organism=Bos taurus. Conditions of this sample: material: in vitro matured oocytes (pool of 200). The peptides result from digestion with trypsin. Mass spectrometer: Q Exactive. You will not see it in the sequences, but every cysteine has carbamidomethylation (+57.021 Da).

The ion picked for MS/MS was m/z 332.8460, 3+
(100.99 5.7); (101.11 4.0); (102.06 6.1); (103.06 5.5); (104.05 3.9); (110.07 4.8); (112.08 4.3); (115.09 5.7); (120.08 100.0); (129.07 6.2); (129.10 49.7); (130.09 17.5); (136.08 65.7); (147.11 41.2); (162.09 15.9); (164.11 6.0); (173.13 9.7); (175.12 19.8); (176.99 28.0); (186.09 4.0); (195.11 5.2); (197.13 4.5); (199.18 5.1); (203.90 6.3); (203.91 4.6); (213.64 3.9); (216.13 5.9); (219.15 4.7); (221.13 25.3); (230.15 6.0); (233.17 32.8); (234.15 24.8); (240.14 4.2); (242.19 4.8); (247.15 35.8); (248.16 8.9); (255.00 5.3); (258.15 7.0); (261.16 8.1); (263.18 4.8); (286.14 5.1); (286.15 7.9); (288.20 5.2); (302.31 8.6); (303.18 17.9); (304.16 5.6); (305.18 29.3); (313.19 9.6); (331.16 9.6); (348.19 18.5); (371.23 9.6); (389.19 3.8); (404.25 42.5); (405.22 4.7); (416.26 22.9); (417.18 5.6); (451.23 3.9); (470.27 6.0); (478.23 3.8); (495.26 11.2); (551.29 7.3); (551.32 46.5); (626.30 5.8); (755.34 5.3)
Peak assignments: 120.08: Imm-F, 129.10: y1-H2O, 147.11: y1, 234.15: y2, 348.19: y3, 130.09: y1-NH3, 495.26: y4, 331.16: y3-NH3, 371.23: b3, 102.06: Imm-E, 216.13: y2-H2O, 626.30: y5, 755.34: y6, 242.19: b2, 101.11: Imm-K, 104.05: Imm-M, 478.23: y4-NH3, 389.19: internal KEM
Best candidate: LKEMFNSK [near certain, 99%]
Modifications: none; Chemical formula: C44H73N11O13S; Intensity explained: 36%; Source protein: N-acetylgalactosamine kinase (GALK2, A0AAA9SZH8); Organism: Bos taurus; Stretches of unproven order: L1-K2